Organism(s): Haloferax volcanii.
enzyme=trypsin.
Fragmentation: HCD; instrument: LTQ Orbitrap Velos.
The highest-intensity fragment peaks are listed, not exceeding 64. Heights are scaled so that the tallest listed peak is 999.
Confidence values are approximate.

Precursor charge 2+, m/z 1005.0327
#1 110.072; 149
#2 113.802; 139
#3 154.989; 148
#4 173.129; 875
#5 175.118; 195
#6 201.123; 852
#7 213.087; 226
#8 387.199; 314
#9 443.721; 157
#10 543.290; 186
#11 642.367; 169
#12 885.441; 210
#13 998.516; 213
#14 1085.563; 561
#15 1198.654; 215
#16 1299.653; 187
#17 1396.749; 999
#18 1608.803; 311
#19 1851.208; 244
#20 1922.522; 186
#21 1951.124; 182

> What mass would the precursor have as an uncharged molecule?
That works out to 2008.051 Da: (m/z − 1.00728) × 2.

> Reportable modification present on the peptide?
Nope.

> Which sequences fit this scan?
TVISPDPTLSLNEVGVPDR (confidence 99%)

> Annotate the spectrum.
y1 175.118, y3 387.199, y5 543.290, y6 642.367, y8 885.441, y9 998.516, y10 1085.563, y11 1198.654, y13 1396.749, y15 1608.803, b2 201.123, a2 173.129, internal PD 213.087

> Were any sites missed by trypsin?
Zero missed sites.

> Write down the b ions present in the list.
b2.